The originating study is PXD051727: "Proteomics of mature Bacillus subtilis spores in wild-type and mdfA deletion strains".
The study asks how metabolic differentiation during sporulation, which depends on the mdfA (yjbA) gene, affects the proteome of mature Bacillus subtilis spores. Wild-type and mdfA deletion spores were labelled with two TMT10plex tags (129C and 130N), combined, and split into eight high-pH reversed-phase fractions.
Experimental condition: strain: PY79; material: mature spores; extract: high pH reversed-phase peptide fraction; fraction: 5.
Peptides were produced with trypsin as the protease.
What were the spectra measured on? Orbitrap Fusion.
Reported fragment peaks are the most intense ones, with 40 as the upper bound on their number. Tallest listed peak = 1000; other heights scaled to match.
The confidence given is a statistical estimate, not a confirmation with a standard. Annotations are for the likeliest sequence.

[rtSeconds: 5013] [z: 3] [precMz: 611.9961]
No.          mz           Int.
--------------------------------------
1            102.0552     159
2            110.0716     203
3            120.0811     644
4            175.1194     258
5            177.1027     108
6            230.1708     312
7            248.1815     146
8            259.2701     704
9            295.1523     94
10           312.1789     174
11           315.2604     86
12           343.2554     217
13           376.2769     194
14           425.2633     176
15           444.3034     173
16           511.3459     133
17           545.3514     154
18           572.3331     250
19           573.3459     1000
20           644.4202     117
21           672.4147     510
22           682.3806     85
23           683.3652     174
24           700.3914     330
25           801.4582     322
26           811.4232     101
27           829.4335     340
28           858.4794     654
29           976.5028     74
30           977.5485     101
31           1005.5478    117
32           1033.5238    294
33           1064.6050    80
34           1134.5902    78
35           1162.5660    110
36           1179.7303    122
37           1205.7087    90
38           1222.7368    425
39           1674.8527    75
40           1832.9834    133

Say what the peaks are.
175.1194 -> y1, 312.1789 -> y2, 425.2633 -> y3, 572.3331 -> y4, 700.3914 -> y5, 829.4335 -> y6, 976.5028 -> y7, 1033.5238 -> y8, 1162.5660 -> y9, 343.2554 -> b1, 444.3034 -> b2, 573.3459 -> b3, 672.4147 -> b4, 801.4582 -> b5, 858.4794 -> b6, 1005.5478 -> b7, 1134.5902 -> b8, 295.1523 -> y2-NH3, 683.3652 -> y5-NH3, 811.4232 -> y6-H2O, 315.2604 -> a1, 545.3514 -> a3, 644.4202 -> a4, 977.5485 -> a7, 102.0552 -> Imm-E, 110.0716 -> Imm-H, 120.0811 -> Imm-F, 230.1708 -> whole tag

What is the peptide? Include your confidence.
[+229.1629]-LTEVEGFEQFLHR (0.99)

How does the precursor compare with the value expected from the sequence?
theoretical_mz=611.9947; error=+2.2 ppm.

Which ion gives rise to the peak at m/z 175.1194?
The ion at m/z 175.1194 is y1, corresponding to the last residue (R), charge 1+.

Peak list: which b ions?
b1, b2, b3, b4, b5, b6, b7 and b8.